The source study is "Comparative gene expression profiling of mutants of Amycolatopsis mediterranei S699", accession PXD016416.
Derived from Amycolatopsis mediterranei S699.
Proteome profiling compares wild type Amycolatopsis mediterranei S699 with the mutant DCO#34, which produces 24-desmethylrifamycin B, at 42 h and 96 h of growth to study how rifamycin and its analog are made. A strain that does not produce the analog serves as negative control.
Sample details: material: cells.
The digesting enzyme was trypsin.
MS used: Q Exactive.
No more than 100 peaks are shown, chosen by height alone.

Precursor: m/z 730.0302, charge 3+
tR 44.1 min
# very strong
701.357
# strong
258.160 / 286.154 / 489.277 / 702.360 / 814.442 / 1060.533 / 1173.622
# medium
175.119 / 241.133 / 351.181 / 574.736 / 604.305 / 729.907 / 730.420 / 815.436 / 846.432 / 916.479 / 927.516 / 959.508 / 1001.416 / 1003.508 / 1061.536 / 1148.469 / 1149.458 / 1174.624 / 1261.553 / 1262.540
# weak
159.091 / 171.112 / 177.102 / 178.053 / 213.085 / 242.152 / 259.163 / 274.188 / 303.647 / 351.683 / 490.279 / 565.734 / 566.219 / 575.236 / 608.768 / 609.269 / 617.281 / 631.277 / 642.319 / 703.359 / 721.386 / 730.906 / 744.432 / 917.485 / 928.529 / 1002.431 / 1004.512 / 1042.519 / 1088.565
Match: GFQSIHESDM(+15.99)LLLPDAATAR, probability 0.90
Modifications: oxidation on M10; Precursor error: +2.6 ppm; Share of listed intensity explained: 49%; Bond coverage: 7 of 19; Protein match: Glutamine synthetase (RAM_06235, A0A9R0NSC7); Position in protein: 59-78; Precursor neutral mass: 2187.069 Da
Peaks accounted for: y1 175.119, a2 177.102, internal-PD 213.085, y7²⁺ 351.181, y7²⁺ isotope 351.683, y5 489.277, y5 isotope 490.279, b10-H2O²⁺ 565.734, b10-NH3²⁺ 566.219, b10²⁺ 574.736, b10²⁺ isotope 575.236, y6 604.305, b11²⁺ 631.277, y7 701.357, y7 isotope 702.360, y7 2nd isotope 703.359, y8 814.442, y9 927.516, b10 1148.469, b11 1261.553